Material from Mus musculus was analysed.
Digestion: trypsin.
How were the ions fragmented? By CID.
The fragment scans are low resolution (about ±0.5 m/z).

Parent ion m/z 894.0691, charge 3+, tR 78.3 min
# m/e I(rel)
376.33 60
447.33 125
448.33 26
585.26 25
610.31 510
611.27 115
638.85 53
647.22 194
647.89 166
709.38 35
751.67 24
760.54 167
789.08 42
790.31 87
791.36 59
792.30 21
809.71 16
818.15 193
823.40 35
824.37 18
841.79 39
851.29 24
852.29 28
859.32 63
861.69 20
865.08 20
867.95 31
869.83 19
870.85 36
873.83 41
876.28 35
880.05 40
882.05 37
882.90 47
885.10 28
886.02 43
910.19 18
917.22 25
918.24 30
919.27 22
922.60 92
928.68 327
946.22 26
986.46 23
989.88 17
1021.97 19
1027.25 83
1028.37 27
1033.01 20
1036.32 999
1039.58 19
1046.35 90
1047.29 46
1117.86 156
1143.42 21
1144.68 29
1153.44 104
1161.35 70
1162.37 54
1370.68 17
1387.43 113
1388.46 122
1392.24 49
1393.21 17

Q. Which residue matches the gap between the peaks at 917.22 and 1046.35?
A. Gap of 129.13 observed, consistent with residue mass 129.04 for glutamate (E).

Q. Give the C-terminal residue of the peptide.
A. Lysine (K).

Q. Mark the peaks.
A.
y1	376.33
y2	447.33
y3	610.31
y4	709.38
y5	823.40
y9^2	647.22
y11^2	760.54
y12^2	818.15
b7	917.22
b8	1046.35
b9	1161.35
b11	1387.43
b16^2	986.46
b17^2	1036.32
b18^2	1117.86
b19^2	1153.44
b5-H2O	585.26
b9-H2O	1143.42
b17-H2O^2 or b17-NH3^2	1027.25
y2 isotope	448.33
y3 isotope	611.27
y5 isotope	824.37
b8 isotope	1047.29
b9 isotope	1162.37
b11 isotope	1388.46

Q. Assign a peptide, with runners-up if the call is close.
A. EPTM(ox)QWQEDPEPEDENVYAK(tmt) (good) or EP(ox)TMQWQEDPEPEDENVYAK(tmt) (speculative)